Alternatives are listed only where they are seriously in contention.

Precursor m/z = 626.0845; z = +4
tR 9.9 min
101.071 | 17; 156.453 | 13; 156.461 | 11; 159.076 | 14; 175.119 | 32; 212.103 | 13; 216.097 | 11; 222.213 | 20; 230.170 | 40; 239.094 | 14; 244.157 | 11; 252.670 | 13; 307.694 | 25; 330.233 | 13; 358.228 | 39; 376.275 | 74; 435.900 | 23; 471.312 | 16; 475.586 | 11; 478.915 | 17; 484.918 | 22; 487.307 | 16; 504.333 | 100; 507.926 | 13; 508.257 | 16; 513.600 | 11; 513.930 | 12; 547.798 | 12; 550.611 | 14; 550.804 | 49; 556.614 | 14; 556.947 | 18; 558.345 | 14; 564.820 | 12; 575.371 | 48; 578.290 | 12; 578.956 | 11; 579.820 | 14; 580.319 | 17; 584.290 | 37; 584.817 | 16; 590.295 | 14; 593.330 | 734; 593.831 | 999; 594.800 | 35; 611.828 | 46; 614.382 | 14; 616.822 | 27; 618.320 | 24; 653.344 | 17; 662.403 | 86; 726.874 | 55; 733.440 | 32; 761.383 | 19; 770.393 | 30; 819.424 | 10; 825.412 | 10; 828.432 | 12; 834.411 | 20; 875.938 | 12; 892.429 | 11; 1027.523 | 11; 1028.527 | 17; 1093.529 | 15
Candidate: [TMT6plex]-RLDQGHSAQTESQTASAQK[TMT6plex]
Estimated confidence: 99%
Mods: a TMT 6/10/11-plex tag on the N-terminus and a TMT 6/10/11-plex tag on K19 | Formula: C97[13C]8H175N31[15N]2O37 | Precursor mass error: +2.1 ppm | Bond coverage: 11 of 18 | Source protein: Transcriptional regulator (DQK91_06235, A0A6P1ZJ36) | Protein positions: 81-99 | Protein's organism: Oceanidesulfovibrio marinus | Neutral mass: 2500.309 Da | Stretches of unproven order: R1-D3, Q4-A8, T10-E11
Peak annotations: immonium Q (101.071), intact tag (230.170), y2-NH3++ (244.157), y2++ (252.670), b3++ (307.694), y1 (376.275), b11+++ (484.918), y2-NH3 (487.307), y2 (504.333), b12+++ (513.930), b8++ (547.798), b13+++ (556.614), b13+++ 13C (556.947), y3-NH3 (558.345), y3 (575.371), b14+++ (590.295), b9++ (611.828), b3 (614.382), b10-H2O++ (653.344), y4 (662.403), b11++ (726.874), y5 (733.440), b12-H2O++ (761.383), b12++ (770.393), b13-H2O++ (825.412), b13++ (834.411), b14-H2O++ (875.938)

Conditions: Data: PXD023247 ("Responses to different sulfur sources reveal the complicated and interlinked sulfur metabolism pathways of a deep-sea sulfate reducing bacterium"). The analysed material came from Oceanidesulfovibrio marinus. Conditions of this sample: run type: fraction series; strain: CS1; material: cells. Peptides were generated by digestion with trypsin. Precursors were fragmented using HCD; instrument: Q Exactive Plus.